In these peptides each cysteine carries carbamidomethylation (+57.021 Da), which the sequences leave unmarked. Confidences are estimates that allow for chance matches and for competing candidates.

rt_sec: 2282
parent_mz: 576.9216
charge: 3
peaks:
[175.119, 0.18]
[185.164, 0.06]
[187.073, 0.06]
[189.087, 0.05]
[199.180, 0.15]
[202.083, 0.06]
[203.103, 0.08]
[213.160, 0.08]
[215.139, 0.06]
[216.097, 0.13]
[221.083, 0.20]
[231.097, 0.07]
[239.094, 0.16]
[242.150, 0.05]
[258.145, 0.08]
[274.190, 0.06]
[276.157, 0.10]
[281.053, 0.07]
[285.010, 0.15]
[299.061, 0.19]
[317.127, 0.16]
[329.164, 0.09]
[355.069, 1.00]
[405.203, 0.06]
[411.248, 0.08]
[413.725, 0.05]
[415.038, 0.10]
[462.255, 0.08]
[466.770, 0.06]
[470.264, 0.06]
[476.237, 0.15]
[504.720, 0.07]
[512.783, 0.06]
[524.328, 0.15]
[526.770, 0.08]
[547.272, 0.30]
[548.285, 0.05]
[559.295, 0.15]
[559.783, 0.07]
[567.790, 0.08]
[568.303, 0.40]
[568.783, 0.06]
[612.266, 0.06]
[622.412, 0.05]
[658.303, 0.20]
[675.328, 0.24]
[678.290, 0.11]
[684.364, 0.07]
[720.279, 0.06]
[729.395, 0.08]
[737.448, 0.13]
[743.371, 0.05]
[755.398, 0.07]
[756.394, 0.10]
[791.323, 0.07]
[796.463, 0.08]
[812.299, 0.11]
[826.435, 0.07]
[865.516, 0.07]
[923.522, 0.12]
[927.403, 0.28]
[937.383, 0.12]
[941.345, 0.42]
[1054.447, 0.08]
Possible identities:
- TEAHEEDELQAAEEK 99%
Backbone bonds with an ion: 8 of 14
Protein match: Coiled-coil domain-containing protein 93 (Ccdc93, G3H5F2)
Taxon: Cricetulus griseus
Measured neutral mass: 1727.743 Da
Residues whose order the peaks leave open: T1-E2, A3-D7, E14-K15
Peak identities: {"y2": 276.157, "y3": 405.203, "y3^2": 203.103, "y4": 476.237, "y5": 547.272, "y6": 675.328, "b2": 231.097, "b7": 812.299, "b8": 941.345, "b9": 1054.447, "y2-H2O": 258.145, "y6-NH3": 658.303, "y6-H2O^2": 329.164}

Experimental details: Sampled organism(s): Cricetulus griseus. Conditions of this sample: strain: CHO-K1 (monoclonal antibody producing); material: cells; medium: SFM-II; treatment: 37 °C (no shift). The enzyme used for digestion was trypsin. How were the spectra acquired? On Orbitrap Eclipse, using HCD.